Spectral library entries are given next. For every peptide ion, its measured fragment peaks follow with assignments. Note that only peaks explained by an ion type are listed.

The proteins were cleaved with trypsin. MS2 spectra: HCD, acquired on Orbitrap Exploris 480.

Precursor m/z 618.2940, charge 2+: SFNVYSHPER
120.081 23 imm. F
136.076 21 imm. Y
175.119 35 y1
207.113 80 a2
235.108 33 b2
349.151 36 b3
401.214 40 y3
538.274 19 y4
625.304 47 y5
788.369 100 y6
887.436 30 y7
1001.478 46 y8
Probability correct: 99%

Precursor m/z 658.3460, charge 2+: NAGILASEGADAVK
129.102 4 y1-H2O
143.118 8 GI-CO internal
147.112 6 y1
158.092 31 a2
169.061 9 b2-NH3
171.113 4 GI internal
186.088 100 b2
226.082 6 b3-NH3
242.150 4 AGI internal
243.109 79 b3
246.181 3 y2
284.197 3 GIL internal
315.130 4 GADA internal
317.218 9 y3
328.198 17 a4
339.165 6 b4-NH3
356.193 22 b4
432.245 8 y4
469.276 3 b5
560.304 15 y6
689.344 8 y7
776.378 35 y8
829.413 4 y9-H2O
847.415 49 y9
960.500 72 y10
1073.583 7 y11
1130.599 24 y12
Probability correct: 99%

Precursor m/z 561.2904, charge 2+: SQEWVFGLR
120.081 23 imm. F
143.118 9 GL-CO internal
158.093 7 y1-NH3
159.092 14 imm. W
171.114 6 GL internal
175.119 37 y1
188.104 5 a2
198.087 11 b2-H2O
199.071 11 b2-NH3
216.098 72 b2
328.116 12 b3-NH3
328.196 7 y3-NH3
345.140 20 b3
345.223 16 y3
475.263 10 y4-NH3
492.293 46 y4
591.361 49 y5
777.441 69 y6
888.471 9 y7-H2O
906.483 100 y7
1017.515 12 y8-NH3
Probability correct: 99%